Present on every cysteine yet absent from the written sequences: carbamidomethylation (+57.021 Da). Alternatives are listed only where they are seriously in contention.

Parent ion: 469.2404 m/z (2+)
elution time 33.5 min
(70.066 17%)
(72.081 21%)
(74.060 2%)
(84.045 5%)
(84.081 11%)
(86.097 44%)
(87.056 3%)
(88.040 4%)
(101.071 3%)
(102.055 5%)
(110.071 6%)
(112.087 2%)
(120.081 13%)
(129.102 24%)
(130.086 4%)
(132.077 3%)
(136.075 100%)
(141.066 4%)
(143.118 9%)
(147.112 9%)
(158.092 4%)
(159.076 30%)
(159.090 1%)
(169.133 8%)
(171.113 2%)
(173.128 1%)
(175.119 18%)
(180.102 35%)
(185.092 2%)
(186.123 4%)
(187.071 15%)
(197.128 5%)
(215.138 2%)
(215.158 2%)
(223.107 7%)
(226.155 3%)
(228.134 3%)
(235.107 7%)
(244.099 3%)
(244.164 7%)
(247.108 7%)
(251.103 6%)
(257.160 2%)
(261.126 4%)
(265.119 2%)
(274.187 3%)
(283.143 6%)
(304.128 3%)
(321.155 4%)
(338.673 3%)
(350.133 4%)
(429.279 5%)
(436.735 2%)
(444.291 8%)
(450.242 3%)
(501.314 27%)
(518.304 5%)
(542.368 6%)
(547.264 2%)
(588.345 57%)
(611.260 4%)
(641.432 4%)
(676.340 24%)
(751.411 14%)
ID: DAYSGGIVR
Match probability: 99%
PTMs: none | Calculated monoisotopic mass: 936.4665 Da | Precursor mass error: -0.3 ppm | Explained intensity: 59% | Cleavages seen: 6 of 8
Matched peaks:
- imm(V), 72.08
- imm(L/I), 86.10
- a1, 88.04
- imm(R-NH3), 112.09
- imm(Y), 136.08
- GI-CO internal, 143.12
- y1-NH3, 158.09
- a2, 159.08
- GI internal, 171.11
- y1, 175.12
- b2, 187.07
- YS-CO internal, 223.11
- GGI internal, 228.13
- AY internal, 235.11
- YS internal, 251.10
- y2-NH3, 257.16
- y2, 274.19
- b3, 350.13
- y4, 444.29
- y5, 501.31
- y6, 588.35
- y7, 751.41

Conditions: The sample originates from Nasonia vitripennis. Digest: trypsin. Which instrument? Q Exactive HF.